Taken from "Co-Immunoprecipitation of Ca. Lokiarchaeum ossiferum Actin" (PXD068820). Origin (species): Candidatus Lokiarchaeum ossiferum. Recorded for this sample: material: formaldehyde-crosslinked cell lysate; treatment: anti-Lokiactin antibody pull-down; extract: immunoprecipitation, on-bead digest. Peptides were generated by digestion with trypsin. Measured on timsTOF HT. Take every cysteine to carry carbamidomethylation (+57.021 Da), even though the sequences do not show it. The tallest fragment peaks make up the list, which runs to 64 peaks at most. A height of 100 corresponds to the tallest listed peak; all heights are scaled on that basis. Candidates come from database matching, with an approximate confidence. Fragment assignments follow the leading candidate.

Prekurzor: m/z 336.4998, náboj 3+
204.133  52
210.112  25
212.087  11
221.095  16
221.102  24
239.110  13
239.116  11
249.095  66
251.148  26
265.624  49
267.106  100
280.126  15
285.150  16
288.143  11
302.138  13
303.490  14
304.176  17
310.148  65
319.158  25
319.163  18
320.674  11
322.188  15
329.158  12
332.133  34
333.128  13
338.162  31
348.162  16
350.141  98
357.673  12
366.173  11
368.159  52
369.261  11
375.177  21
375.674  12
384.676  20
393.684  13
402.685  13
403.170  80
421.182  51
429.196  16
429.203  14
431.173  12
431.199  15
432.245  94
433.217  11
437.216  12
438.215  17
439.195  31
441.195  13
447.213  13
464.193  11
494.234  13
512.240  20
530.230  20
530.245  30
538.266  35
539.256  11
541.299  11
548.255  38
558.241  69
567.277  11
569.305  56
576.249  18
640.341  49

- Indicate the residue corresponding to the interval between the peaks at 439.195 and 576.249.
  A difference of 137.054 is observed; it matches histidine (H), residue mass 137.059.

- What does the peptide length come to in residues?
  Peptide length = 9 residues.

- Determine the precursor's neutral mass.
  From (m/z − 1.00728) × 3 we get 1006.478 Da.

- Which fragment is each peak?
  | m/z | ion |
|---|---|
| 204.133 | y2+ |
| 319.163 | y3+ |
| 432.245 | y4+ |
| 569.305 | y5+ |
| 640.341 | y6+ |
| 320.674 | y6++ |
| 267.106 | b2+ |
| 368.159 | b3+ |
| 439.195 | b4+ |
| 576.249 | b5+ |
| 402.685 | b7++ |
| 431.199 | b8++ |
| 302.138 | y3-NH3+ |
| 249.095 | b2-H2O+ |
| 350.141 | b3-H2O+ |
| 421.182 | b4-H2O+ |
| 558.241 | b5-H2O+ |
| 393.684 | b7-H2O++ |
| 239.116 | a2+ |
| 548.255 | a5+ |
| 251.148 | internal HL |
| 310.148 | internal HTA |
| 322.188 | internal AHL |
| 437.216 | internal AHLD |
| 447.213 | internal HTAH |

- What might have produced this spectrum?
  EHTAHLDGK
Assignment confidence: 99%
Could also be: -